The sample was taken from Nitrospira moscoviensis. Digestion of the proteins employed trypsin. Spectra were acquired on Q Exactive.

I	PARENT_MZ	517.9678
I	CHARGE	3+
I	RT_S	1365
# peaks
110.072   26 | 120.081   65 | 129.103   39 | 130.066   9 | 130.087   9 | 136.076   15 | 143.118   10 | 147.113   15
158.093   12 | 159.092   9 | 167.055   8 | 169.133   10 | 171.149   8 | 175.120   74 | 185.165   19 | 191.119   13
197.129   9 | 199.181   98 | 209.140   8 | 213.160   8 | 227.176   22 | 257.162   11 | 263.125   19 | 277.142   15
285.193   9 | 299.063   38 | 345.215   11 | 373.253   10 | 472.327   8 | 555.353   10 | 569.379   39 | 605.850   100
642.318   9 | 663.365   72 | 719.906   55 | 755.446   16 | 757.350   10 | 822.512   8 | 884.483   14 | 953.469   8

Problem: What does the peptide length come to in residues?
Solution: It contains 14 residues.

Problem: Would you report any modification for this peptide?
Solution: Nope.

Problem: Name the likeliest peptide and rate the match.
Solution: ILDGLREGEPVVVR
Probability correct: 99%
Other candidates: n/a

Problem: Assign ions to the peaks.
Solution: y1 (175.12) | y3 (373.25) | y4 (472.33) | y5 (569.38) | y5++ (285.19) | y7 (755.45) | y8 (884.48) | y11++ (605.85) | y12++ (663.37) | y13++ (719.91) | b2 (227.18) | y1-NH3 (158.09) | y2-NH3 (257.16) | a2 (199.18) | PV-CO internal (169.13) | PV internal (197.13)

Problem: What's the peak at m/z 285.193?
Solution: The ion observed at m/z 285.193 is y5++. It represents the last 5 residues (PVVVR), charge 2+.